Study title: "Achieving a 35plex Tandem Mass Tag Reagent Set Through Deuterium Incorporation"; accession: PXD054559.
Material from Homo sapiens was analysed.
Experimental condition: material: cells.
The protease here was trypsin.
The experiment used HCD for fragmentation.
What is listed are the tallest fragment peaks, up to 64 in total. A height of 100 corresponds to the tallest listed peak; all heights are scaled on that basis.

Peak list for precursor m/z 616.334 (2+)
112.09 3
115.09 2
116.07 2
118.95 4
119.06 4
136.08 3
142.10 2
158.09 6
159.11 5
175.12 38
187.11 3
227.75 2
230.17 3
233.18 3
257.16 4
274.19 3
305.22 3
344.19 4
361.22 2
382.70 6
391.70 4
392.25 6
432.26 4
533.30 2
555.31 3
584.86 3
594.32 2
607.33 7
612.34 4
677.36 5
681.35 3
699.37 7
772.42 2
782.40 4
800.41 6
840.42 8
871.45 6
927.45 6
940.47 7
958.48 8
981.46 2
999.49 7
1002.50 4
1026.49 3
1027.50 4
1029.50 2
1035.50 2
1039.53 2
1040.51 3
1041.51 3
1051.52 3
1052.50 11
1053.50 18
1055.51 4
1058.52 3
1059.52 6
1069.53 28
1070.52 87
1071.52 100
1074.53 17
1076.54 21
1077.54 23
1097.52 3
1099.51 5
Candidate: (+304.21)-SYGSTASVR - 0.99
Mods: a TMTpro tag on the N-terminus
Bond coverage: 8 of 8
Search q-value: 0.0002
From protein: LysM and putative peptidoglycan-binding domain-containing protein 2 (LYSMD2, Q8IV50)
Neutral mass: 1230.653 Da
Order taken from the database: none
Peak identities:
112.09 3 immonium R-NH3
115.09 2 unknown
116.07 2 unknown
118.95 4 unknown
119.06 4 unknown
136.08 3 immonium Y
142.10 2 unknown
158.09 6 y1-NH3
159.11 5 unknown
175.12 38 y1
187.11 3 unknown
227.75 2 unknown
230.17 3 unknown
233.18 3 unknown
257.16 4 y2-NH3
274.19 3 y2
305.22 3 intact tag
344.19 4 y3-NH3
361.22 2 y3
382.70 6 unknown
391.70 4 unknown
392.25 6 b1
432.26 4 y4
533.30 2 y5
555.31 3 b2
584.86 3 unknown
594.32 2 b3-H2O
607.33 7 precursor-H2O^2+
612.34 4 b3
677.36 5 y7
681.35 3 b4-H2O
699.37 7 b4
772.42 2 a5
782.40 4 b5-H2O
800.41 6 b5
840.42 8 y8
871.45 6 b6
927.45 6 unknown
940.47 7 b7-H2O
958.48 8 b7
981.46 2 unknown
999.49 7 unknown
1002.50 4 unknown
1026.49 3 unknown
1027.50 4 unknown
1029.50 2 unknown
1035.50 2 unknown
1039.53 2 b8-H2O
1040.51 3 unknown
1041.51 3 unknown
1051.52 3 unknown
1052.50 11 unknown
1053.50 18 unknown
1055.51 4 unknown
1058.52 3 unknown
1059.52 6 unknown
1069.53 28 unknown
1070.52 87 unknown
1071.52 100 unknown
1074.53 17 unknown
1076.54 21 unknown
1077.54 23 unknown
1097.52 3 unknown
1099.51 5 unknown